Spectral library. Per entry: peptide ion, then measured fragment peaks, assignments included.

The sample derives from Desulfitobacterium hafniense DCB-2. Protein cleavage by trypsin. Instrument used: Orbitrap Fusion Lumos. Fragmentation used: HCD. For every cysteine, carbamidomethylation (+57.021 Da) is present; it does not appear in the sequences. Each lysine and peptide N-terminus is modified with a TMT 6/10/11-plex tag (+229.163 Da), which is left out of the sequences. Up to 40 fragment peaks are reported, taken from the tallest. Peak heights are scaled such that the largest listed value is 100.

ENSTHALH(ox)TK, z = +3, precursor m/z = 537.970
102.056   10% "Imm-E"
110.072   100% "Imm-H"
116.071   9%
120.082   24%
136.077   23%
157.135   12%
178.251   24%
209.105   8% "internal HA"
215.140   8%
221.097   8%
230.172   41% "intact tag"
314.687   17%
359.215   8% "b1"
376.278   29% "y1"
385.706   24%
390.699   8% "b5-H2O^2+"
391.200   8% "b5-H2O^2+ 13C"
399.703   29% "b5^2+"
407.756   7% "y5^2+"
435.223   8% "b6^2+"
466.301   8%
473.258   10% "b2"
476.786   9%
477.327   27% "y2"
491.307   20%
532.298   13% "p-NH3^3+"
560.292   23% "b3"
613.355   27% "y3-NH3"
617.313   12%
628.366   12%
630.381   24% "y3"
633.344   19% "a4"
643.329   22% "b4-H2O"
659.361   7%
661.340   62% "b4"
723.359   7%
743.466   30% "y4"
770.405   8% "a5"
798.399   9% "b5"
814.504   40% "y5"
ID confidence: fairly confident

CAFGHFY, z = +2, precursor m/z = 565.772
100.112   2%
110.072   80% "Imm-H"
110.075   3%
116.071   2%
120.081   37% "Imm-F"
136.076   3% "Imm-Y"
146.082   2%
156.077   5%
167.093   11% "internal GH-CO"
167.099   2%
178.250   10%
178.256   8%
182.082   5% "y1"
195.088   4% "internal GH"
230.171   10% "intact tag"
257.141   3% "internal HF-CO"
285.136   3% "internal HF"
314.162   2%
329.151   3% "y2"
342.158   2% "internal FGH"
362.208   7% "a1"
376.277   2%
379.704   2%
387.702   27%
390.203   17% "b1"
401.700   5% "b5^2+"
433.246   9% "a2"
461.240   29% "b2"
488.196   2%
580.315   13% "a3"
608.272   2%
608.310   37% "b3"
621.342   2%
625.337   2%
637.336   6% "a4"
665.332   100% "b4"
758.401   2%
774.396   12% "a5"
802.390   6% "b5"
1137.553   2%
ID confidence: confident

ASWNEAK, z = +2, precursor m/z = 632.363
159.092   6% "Imm-W"
173.150   6%
176.160   4%
186.154   7%
188.160   8%
230.171   100% "intact tag"
230.178   6%
246.125   4% "internal SW-CO"
273.214   22% "a1"
274.120   4% "internal SW"
301.209   31% "b1"
360.247   10% "a2"
370.231   4% "b2-H2O"
376.278   28% "y1"
388.242   31% "b2"
447.316   30% "y2"
546.327   14% "a3"
558.348   4% "y3-H2O"
574.322   12% "b3"
576.359   13% "y3"
623.357   5% "p-H2O^2+"
623.850   5% "p-NH3^2+"
660.370   7% "a4"
673.376   4% "y4-NH3"
688.366   21% "b4"
690.402   22% "y4"
789.413   15% "a5"
817.409   29% "b5"
860.452   5% "a6"
876.482   13% "y5"
888.447   13% "b6"
906.457   9%
963.515   23% "y6"
1034.553   14%
1088.570   7%
1091.578   7%
1105.592   32%
1106.590   37%
1108.599   27%
1109.597   40%
ID confidence: confident

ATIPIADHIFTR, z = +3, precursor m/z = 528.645
110.072   28% "Imm-H"
116.071   4%
120.081   3% "Imm-F"
146.082   3%
175.120   13% "y1"
178.250   12%
178.256   8%
183.150   11% "internal IP-CO"
211.145   4% "internal IP"
223.156   8% "internal HI-CO"
230.171   6% "intact tag"
251.151   5% "internal HI"
253.095   10% "internal DH"
259.141   3% "y2-NH3"
276.168   3% "y2"
301.209   10% "b1"
306.121   3%
306.701   4%
324.132   10% "internal ADH"
337.194   11% "y5^2+"
358.231   5%
374.262   5% "a2"
397.210   4% "internal PIAD"
402.257   48% "b2"
406.211   3% "y3-NH3"
423.237   25% "y3"
437.218   4% "internal IADH"
471.316   6%
487.347   15% "a3"
497.332   5% "b3-H2O"
515.342   100% "b3"
536.322   22% "y4"
673.381   37% "y5"
725.479   7% "b5"
788.409   11% "y6"
841.438   3% "y7-H2O"
859.446   22% "y7"
911.544   15% "b7"
972.531   8% "y8"
1069.581   5% "y9"
ID confidence: confident

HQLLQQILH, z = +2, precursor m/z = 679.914
101.072   9% "Imm-Q"
110.072   41% "Imm-H"
146.093   4%
156.073   4%
156.078   100% "y1"
178.252   27%
230.172   25% "intact tag"
240.099   5%
242.152   8% "internal QL"
248.149   10%
251.152   9% "y2-H2O"
269.163   21% "y2"
290.694   8%
304.692   19%
339.237   6% "a1"
361.235   13% "b4^2+"
367.232   24% "b1"
369.748   4%
370.211   5% "internal LQQ"
376.279   4%
425.265   18% "b5^2+"
433.777   9%
467.297   4% "a2"
483.296   4% "internal QLLQ"
489.296   8% "b6^2+"
490.290   5%
495.292   40% "b2"
580.382   5% "a3"
608.377   50% "b3"
693.468   8% "a4"
721.462   52% "b4"
738.489   6%
821.525   8% "a5"
849.521   41% "b5"
866.549   9%
949.587   8% "a6"
977.581   42% "b6"
1062.673   9% "a7"
1090.664   7% "b7"
1203.750   5% "b8"
ID confidence: confident